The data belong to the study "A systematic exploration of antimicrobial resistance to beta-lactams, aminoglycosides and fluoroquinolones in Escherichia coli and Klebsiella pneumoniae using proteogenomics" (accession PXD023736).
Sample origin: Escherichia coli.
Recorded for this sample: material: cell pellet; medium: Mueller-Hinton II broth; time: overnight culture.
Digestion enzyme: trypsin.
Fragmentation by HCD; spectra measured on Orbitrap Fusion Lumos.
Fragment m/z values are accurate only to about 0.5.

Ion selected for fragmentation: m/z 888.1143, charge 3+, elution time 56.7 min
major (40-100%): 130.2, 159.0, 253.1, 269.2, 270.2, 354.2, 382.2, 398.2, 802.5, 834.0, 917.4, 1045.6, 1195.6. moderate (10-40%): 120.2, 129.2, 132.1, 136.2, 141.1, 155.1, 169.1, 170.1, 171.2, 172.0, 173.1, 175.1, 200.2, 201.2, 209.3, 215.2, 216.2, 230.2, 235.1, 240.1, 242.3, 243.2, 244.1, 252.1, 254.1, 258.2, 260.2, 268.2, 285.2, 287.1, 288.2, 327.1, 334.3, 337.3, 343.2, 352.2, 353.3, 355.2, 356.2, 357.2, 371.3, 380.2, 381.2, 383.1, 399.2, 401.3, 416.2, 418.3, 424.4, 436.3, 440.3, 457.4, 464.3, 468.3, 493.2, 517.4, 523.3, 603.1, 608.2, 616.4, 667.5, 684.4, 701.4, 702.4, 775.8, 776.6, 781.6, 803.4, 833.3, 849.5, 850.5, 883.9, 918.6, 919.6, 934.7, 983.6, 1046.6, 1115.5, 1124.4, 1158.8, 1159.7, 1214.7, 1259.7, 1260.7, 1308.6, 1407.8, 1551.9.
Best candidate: WTQPGNIVTN(+0.98)GAYTLKDWVVNER (prob. 85%)
Formula: C120H180N32O37; Matched intensity: 30%; Backbone bonds with an ion: 15 of 22; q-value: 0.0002; Protein match: Periplasmic oligopeptide-binding protein OppA (oppA, P23843); Observed mass: 2661.321 Da
Annotation:
- imm(Y), 136.2
- imm(W), 159.0
- y1, 175.1
- a2, 260.2
- b2, 288.2
- b3-H2O, 398.2
- b3-H2O M+1, 399.2
- b3, 416.2
- y3, 418.3
- y4, 517.4
- y8++, 523.3
- y5, 616.4
- b6, 684.4
- y13++, 775.8
- y6, 802.5
- y6 M+1, 803.4
- y14++, 833.3
- y15++, 883.9
- y7, 917.4
- y7 M+1, 918.6
- y8, 1045.6
- y8 M+1, 1046.6
- y20++, 1124.4
- y9, 1158.8
- y10, 1259.7
- y10 M+1, 1260.7